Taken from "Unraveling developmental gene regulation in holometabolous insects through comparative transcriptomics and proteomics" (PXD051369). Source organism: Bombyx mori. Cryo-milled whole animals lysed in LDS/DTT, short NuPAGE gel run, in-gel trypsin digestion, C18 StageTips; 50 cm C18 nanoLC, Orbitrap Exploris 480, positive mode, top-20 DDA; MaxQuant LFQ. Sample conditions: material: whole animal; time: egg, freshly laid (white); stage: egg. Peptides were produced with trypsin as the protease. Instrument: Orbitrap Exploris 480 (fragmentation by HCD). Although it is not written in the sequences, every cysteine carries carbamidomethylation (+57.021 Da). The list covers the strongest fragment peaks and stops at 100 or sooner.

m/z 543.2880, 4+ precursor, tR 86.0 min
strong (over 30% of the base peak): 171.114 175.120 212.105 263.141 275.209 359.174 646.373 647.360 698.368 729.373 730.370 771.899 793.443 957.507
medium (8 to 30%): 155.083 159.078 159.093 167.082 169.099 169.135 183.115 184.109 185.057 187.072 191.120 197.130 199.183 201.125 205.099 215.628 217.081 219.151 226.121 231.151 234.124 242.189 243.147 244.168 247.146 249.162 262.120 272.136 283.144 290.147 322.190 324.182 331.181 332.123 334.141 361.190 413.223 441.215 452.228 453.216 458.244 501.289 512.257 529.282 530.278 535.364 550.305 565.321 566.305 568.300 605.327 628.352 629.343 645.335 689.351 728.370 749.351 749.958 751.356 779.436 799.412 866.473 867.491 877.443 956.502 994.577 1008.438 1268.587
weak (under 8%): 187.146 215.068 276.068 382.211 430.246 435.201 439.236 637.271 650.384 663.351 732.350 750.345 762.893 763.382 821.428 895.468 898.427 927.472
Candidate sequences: {"VAPNFVFGETNKSEDFLKK": "secure, 99%"}
Mods: none | Elemental formula: C100H152N24O30 | Calculated monoisotopic mass: 2169.1106 Da | Precursor error: +5.6 ppm | Backbone bonds with an ion: 12 of 18 | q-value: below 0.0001 | Measured neutral mass: 2169.123 Da
Peaks accounted for: 275.209 [y2] | 535.364 [y4] | 650.384 [y5] | 779.436 [y6] | 866.473 [y7] | 994.577 [y8] | 605.327 [y10²⁺] | 698.368 [y12²⁺] | 771.899 [y13²⁺] | 821.428 [y14²⁺] | 171.114 [b2] | 382.211 [b4] | 529.282 [b5] | 628.352 [b6] | 689.351 [y12-H2O²⁺] | 762.893 [y13-H2O²⁺] | 763.382 [y13-NH3²⁺] | 512.257 [b5-NH3] | 501.289 [a5]